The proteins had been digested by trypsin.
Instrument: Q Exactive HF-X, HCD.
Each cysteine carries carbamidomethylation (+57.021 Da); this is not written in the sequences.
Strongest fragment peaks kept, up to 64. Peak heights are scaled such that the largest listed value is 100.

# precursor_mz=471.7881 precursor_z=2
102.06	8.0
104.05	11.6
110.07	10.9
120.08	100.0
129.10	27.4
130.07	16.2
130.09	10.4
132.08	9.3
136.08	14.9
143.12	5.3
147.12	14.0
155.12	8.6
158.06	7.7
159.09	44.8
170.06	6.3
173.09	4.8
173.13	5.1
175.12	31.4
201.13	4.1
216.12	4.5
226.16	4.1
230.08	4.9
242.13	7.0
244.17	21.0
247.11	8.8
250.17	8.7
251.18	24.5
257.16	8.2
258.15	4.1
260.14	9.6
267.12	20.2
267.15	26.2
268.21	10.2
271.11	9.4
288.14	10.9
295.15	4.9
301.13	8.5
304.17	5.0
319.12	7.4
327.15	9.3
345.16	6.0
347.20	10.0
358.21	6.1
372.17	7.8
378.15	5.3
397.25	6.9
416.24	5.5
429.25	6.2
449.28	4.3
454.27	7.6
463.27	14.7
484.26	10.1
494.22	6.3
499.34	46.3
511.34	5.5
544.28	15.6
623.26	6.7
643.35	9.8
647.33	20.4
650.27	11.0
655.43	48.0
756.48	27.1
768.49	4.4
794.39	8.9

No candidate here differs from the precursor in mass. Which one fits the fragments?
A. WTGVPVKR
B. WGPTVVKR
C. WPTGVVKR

The answer is WTGVPVKR, option A.

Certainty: very high, 99%
Peak annotations: 159.09 [imm. W], 175.12 [y1], 250.17 [y4^2], 258.15 [internal-TGV], 260.14 [a2], 288.14 [b2], 327.15 [b3-18], 345.16 [b3], 463.27 [precursor-17^2], 499.34 [y4], 655.43 [y6], 756.48 [y7]